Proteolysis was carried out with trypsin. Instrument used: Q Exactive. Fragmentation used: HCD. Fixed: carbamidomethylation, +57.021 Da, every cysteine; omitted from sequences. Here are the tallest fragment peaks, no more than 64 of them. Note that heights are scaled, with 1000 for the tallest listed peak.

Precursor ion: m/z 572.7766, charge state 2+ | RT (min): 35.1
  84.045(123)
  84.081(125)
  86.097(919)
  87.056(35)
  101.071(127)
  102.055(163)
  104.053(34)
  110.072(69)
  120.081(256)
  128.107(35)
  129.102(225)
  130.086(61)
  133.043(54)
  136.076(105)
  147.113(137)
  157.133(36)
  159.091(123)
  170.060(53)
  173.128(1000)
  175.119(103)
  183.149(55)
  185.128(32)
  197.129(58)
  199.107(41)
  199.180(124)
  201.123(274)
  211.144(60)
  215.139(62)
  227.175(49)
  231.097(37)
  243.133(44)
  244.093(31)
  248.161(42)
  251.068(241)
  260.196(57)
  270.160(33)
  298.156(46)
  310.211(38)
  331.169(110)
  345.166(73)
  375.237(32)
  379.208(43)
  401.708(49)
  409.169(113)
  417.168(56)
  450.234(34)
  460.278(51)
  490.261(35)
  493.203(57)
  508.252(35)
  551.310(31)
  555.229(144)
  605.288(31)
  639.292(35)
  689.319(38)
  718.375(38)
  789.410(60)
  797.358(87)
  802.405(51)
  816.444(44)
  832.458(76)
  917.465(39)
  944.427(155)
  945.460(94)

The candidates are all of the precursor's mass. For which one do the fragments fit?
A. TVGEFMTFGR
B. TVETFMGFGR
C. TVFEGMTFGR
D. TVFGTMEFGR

D = TVFGTMEFGR. Matched b and y ions by option: 4 for A, 4 for B, 5 for C and 7 for D.

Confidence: 99%
Matched peaks: immonium E-H2O = 84.045; immonium E = 102.055; immonium M = 104.053; immonium F = 120.081; a2 = 173.128; y1 = 175.119; b2 = 201.123; y3 = 379.208; y4 = 508.252; y5 = 639.292; y7 = 797.358; y8 = 944.427